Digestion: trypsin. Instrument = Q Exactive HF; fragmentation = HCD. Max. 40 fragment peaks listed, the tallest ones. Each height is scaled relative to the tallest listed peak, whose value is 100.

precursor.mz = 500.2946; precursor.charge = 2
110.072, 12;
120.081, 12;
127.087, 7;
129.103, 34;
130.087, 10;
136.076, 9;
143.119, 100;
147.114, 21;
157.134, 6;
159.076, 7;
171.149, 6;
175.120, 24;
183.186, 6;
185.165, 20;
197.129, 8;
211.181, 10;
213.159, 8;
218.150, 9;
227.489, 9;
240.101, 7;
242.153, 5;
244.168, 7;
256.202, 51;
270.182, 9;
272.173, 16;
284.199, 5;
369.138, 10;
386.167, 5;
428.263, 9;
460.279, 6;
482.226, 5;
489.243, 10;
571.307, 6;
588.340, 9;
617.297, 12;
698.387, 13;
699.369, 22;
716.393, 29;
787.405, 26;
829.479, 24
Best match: [Carbamidomethyl]-LLQQEIAK
Estimated confidence: moderate, 80%
Precursor neutral mass: 998.575 Da
Peak identities:
110.072, 12 (unknown);
120.081, 12 (unknown);
127.087, 7 (unknown);
129.103, 34 (y1-H2O);
130.087, 10 (y1-NH3);
136.076, 9 (unknown);
143.119, 100 (a1);
147.114, 21 (y1);
157.134, 6 (unknown);
159.076, 7 (unknown);
171.149, 6 (unknown);
175.120, 24 (unknown);
183.186, 6 (unknown);
185.165, 20 (unknown);
197.129, 8 (unknown);
211.181, 10 (unknown);
213.159, 8 (unknown);
218.150, 9 (y2);
227.489, 9 (unknown);
240.101, 7 (unknown);
242.153, 5 (internal LQ);
244.168, 7 (unknown);
256.202, 51 (a2);
270.182, 9 (unknown);
272.173, 16 (unknown);
284.199, 5 (b2);
369.138, 10 (unknown);
386.167, 5 (internal QQE);
428.263, 9 (unknown);
460.279, 6 (y4);
482.226, 5 (unknown);
489.243, 10 (unknown);
571.307, 6 (y5-NH3);
588.340, 9 (y5);
617.297, 12 (unknown);
698.387, 13 (y6-H2O);
699.369, 22 (y6-NH3);
716.393, 29 (y6);
787.405, 26 (unknown);
829.479, 24 (y7)